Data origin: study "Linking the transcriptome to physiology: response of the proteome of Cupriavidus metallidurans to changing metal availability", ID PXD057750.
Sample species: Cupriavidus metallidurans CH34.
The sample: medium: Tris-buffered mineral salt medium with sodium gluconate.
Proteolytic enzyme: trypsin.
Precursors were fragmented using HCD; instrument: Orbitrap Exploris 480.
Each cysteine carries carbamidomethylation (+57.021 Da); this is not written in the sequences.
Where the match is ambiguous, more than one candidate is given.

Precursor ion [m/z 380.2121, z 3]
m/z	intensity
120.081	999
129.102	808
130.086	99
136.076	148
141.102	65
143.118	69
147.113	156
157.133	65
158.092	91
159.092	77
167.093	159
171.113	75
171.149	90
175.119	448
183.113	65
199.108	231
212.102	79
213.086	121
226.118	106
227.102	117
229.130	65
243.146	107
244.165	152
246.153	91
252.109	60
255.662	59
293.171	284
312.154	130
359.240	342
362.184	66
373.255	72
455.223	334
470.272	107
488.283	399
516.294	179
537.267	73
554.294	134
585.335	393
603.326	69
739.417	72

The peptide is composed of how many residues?
Length: 10 residues.

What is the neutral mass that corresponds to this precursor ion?
1137.614 Da, the result of (m/z minus 1.00728) times 3.

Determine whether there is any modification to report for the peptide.
The answer is no.

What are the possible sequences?
1. KNPDVPELAR	confident

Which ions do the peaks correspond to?
175.119 y1+ | 246.153 y2+ | 359.240 y3+ | 488.283 y4+ | 585.335 y5+ | 293.171 y5++ | 243.146 b2+ | 455.223 b4+ | 554.294 b5+ | 158.092 y1-NH3+ | 229.130 y2-NH3+ | 470.272 y4-H2O+ | 226.118 b2-NH3+ | 537.267 b5-NH3+ | 199.108 internal-PE-CO | 212.102 internal-NP | 213.086 internal-PD | 227.102 internal-PE | 312.154 internal-PDV

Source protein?
Argininosuccinate lyase (argH, Q1LJQ2), residues 291 to 300.